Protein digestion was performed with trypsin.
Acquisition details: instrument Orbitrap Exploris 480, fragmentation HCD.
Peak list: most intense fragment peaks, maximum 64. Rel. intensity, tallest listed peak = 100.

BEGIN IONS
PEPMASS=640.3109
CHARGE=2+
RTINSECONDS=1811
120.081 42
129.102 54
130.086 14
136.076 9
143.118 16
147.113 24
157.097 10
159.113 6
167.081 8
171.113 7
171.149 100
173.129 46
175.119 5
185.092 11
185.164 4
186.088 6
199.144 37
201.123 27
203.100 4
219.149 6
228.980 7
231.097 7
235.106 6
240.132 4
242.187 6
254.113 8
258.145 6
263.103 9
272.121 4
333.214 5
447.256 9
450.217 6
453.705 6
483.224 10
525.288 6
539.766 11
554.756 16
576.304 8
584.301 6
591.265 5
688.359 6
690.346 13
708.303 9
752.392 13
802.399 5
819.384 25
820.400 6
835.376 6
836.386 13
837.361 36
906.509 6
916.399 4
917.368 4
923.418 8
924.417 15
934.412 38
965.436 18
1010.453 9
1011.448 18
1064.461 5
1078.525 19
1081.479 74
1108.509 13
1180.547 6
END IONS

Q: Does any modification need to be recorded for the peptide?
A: The answer is no.

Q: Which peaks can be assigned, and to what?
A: y_1 147.113, y_3 333.214, y_4 447.256, y_5 576.304, y_6 690.346, y_7 819.384, y_8 934.412, y_9 1081.479, y_10 1180.547, b_2 199.144, y_1-H2O 129.102, y_1-NH3 130.086, y_8-H2O 916.399, y_9-NH3 1064.461, a_2 171.149, FD-CO internal 235.106, FD internal 263.103, Imm-F 120.081

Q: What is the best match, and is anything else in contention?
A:
* VVFDENENSVK 99%

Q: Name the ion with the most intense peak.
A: The ion a_2 gives the peak at m/z 171.149; it corresponds to the first 2 residues (VV), charge 1+, minus CO.

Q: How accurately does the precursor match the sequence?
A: Against the calculated m/z of 640.3119, the error is -1.5 ppm.